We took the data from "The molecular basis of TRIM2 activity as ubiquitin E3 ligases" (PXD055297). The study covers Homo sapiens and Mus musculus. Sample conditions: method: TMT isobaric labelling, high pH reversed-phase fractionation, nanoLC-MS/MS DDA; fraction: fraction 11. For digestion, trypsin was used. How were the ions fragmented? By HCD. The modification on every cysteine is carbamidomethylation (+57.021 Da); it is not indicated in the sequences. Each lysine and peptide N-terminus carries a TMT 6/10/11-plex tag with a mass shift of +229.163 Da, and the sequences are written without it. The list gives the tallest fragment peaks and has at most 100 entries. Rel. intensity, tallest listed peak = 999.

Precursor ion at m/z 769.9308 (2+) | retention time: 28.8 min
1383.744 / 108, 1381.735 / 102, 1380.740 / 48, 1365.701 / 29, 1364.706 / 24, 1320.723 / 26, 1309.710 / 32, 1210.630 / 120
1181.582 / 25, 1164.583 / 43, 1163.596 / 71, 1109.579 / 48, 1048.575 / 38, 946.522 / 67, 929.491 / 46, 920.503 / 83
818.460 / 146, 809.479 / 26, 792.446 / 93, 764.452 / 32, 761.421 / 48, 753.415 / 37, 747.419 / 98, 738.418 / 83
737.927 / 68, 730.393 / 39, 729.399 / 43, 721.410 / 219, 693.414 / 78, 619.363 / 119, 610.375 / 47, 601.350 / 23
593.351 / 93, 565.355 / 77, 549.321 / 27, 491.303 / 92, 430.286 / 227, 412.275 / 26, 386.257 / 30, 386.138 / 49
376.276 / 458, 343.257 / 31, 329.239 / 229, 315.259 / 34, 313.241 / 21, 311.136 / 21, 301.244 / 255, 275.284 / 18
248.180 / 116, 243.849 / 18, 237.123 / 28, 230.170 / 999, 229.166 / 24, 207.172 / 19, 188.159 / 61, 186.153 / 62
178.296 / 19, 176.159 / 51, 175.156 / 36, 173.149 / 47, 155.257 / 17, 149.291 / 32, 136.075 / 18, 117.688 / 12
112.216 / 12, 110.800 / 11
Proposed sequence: VTYQAQQDK (0.99)
PTMs: only the fixed ones; Elemental formula: C62[13C]8H113N15[15N]2O21; Calculated monoisotopic mass: 1537.8506 Da; Mass error: -2.3 ppm; Explained intensity: 71%; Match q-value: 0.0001; Source protein: Microsomal triglyceride transfer protein large subunit (Mttp, O08601); Position in protein: 176-184; Organism: Mus musculus; Neutral mass: 1537.847 Da
Assigned peaks:
| m/z | ion |
|---|---|
| 136.08 | immonium Y |
| 230.17 | tag ion |
| 301.24 | a1 |
| 329.24 | b1 |
| 376.28 | y1 |
| 412.28 | b2-H2O |
| 430.29 | b2 |
| 491.30 | y2 |
| 565.36 | a3 |
| 593.35 | b3 |
| 601.35 | y3-H2O |
| 619.36 | y3 |
| 693.41 | a4 |
| 721.41 | b4 |
| 730.39 | y4-NH3 |
| 747.42 | y4 |
| 761.42 | precursor-NH3^2+ |
| 764.45 | a5 |
| 792.45 | b5 |
| 818.46 | y5 |
| 920.50 | b6 |
| 929.49 | y6-NH3 |
| 946.52 | y6 |
| 1048.58 | b7 |
| 1109.58 | y7 |
| 1163.60 | b8 |
| 1210.63 | y8 |